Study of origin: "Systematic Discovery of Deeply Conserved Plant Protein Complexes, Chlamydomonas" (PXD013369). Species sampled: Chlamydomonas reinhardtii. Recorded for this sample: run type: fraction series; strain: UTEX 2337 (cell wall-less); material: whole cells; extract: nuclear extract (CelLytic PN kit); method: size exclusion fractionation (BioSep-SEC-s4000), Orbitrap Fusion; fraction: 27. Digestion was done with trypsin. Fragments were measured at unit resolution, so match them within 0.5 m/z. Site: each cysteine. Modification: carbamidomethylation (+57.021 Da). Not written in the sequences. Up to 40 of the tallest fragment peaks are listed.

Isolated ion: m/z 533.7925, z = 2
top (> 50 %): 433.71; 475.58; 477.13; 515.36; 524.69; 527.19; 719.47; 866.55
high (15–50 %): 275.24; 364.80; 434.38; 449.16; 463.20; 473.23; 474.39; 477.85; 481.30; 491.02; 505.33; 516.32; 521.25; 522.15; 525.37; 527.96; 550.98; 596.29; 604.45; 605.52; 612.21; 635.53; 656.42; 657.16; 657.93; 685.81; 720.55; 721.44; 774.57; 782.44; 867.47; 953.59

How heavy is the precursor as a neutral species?
Taking the proton mass 1.00728 off the m/z and then multiplying by 2 gives 1065.570 Da.

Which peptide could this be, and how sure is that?
1) LSFDVTEKK	99%

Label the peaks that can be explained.
524.69 is prec-H2O 2+, 433.71 is y7 2+, 866.55 is y7, 719.47 is y6, 604.45 is y5, 505.33 is y4, 275.24 is y2, 867.47 is y7 iso1, 953.59 is y8, 605.52 is y5 iso1, 463.20 is b4

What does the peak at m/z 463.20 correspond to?
Identity of m/z 463.20: b4 - the first 4 residues (LSFD), charge 1+.

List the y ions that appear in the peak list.
y2, y4, y5, y6, y7 and y8.